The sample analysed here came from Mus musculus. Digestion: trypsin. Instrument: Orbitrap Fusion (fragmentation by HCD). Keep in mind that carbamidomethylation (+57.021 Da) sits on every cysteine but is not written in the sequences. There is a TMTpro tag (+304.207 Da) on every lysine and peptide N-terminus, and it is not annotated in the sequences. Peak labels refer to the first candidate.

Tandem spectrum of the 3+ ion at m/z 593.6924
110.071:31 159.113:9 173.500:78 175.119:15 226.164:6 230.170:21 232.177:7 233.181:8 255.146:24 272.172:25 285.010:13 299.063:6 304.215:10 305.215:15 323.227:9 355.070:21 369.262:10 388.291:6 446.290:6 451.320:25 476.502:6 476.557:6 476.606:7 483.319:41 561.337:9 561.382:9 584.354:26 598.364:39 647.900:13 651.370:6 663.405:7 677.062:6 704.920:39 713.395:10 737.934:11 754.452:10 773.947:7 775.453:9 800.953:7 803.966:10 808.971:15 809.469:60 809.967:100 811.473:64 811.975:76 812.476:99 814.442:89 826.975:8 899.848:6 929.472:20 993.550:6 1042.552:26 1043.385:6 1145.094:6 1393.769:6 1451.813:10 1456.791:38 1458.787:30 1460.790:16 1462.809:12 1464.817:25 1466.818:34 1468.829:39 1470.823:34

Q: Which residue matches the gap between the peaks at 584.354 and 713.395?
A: Taking the difference yields 129.041, in agreement with glutamate (E), residue mass 129.043.

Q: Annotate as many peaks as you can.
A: 175.119: y1 +R | 272.172: y2 +P | 584.354: y5 +VNV | 713.395: y6 +E | 814.442: y7 +T | 929.472: y8 +D | 1042.552: y9 +L | 369.262: b1^2+ +K | 483.319: b3^2+ +LD | 598.364: b5^2+ +TE | 647.900: b6^2+ +V | 704.920: b7^2+ +N | 754.452: b8^2+ +V | 255.146: y2-17 | 305.215: intact tag

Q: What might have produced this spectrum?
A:
1. KLDTEVNVPR (near certain)

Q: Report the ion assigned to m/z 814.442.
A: The signal at m/z 814.442 is annotated y7: the last 7 residues (TEVNVPR), charge 1+.

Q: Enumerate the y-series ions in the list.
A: y1, y2, y5, y6, y7, y8 and y9.

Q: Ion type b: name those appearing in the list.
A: b1, b3, b5, b6, b7 and b8.